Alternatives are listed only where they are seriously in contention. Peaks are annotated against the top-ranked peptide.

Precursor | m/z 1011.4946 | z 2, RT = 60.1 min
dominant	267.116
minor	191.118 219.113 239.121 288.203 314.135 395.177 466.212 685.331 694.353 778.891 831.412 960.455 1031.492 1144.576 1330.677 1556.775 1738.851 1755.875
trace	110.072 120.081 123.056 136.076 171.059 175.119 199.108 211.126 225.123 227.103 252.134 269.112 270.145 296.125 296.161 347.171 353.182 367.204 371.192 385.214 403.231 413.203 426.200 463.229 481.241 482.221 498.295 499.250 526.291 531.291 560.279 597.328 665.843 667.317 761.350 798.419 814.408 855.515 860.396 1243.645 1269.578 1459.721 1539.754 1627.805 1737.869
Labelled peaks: nothing assigned
Assignment: no peptide assigned
Precursor neutral mass: 2020.975 Da

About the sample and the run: Material from Homo sapiens was analysed. Recorded for this sample: strain: HEK293T; material: cells; treatment: bait: NME4. The proteins underwent trypsin digestion. Measured on Q Exactive HF (HCD).